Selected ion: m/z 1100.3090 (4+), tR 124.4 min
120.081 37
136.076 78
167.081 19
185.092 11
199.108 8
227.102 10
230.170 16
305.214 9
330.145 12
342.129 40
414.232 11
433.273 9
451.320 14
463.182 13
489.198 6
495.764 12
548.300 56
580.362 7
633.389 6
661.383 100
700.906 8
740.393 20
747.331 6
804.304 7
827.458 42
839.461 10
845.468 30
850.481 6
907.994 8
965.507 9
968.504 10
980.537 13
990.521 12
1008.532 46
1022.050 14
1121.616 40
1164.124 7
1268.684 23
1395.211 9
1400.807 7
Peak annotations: y(1) +K(+304.21) 451.320; y(2) +E 580.362; y(3) +C(+57.02) 740.393; y(4) +V 839.461; y(5) +E 968.504; y(6) +K(+304.21) 1400.807; y(6)²⁺ 700.906; y(9)²⁺ +EAV 850.481; y(10)²⁺ +D 907.994; y(11)²⁺ +D 965.507; y(12)²⁺ +I 1022.050; y(15)²⁺ +ANV 1164.124; y(19)²⁺ 1395.211; b(1) +(+304.21)-Q 433.273; b(2) +D 548.300; b(3) +L 661.383; b(5) +PS 845.468; b(6) +Y 1008.532; b(7) +L 1121.616; b(8) +F 1268.684; b(5)-H2O 827.458; b(6)-H2O 990.521; a(3) 633.389; a(6) 980.537; internal PS-H2O 167.081; internal PS 185.092; internal PE-CO 199.108; internal PE 227.102; internal PED 342.129; internal DPSY 463.182; internal FPED 489.198; F immonium 120.081; Y immonium 136.076; tag ion 305.214
Potential peptides:
  (+304.21)-QDLPSYLFPEDPSYDANVIDDEAVK(+304.21)EVC(+57.02)EK(+304.21)	0.99
Modified residues: a TMTpro tag on the N-terminus, a TMTpro tag on K25, carbamidomethylation on C28 and a TMTpro tag on K30
Elemental formula: C177[13C]21H304N38[15N]6O65S
Monoisotopic mass: 4397.2083 Da
Intensity explained: 92%
Cleavages seen: 19 of 29
Protein: 5'-AMP-activated protein kinase catalytic subunit alpha-2 (PRKAA2, P54646)
Species: Homo sapiens
Neutral mass: 4397.207 Da
Order taken from the database: P4-S5, P9-D11, P12-D15, A16-V18, E22-V24

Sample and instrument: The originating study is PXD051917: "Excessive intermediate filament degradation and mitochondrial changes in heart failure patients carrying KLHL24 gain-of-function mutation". The sample is from Homo sapiens. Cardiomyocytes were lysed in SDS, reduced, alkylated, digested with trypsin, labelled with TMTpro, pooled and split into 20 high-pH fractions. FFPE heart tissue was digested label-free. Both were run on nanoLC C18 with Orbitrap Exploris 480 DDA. Protein digestion was performed with trypsin. Fragmentation was carried out by HCD, with Orbitrap Exploris 480 as the instrument.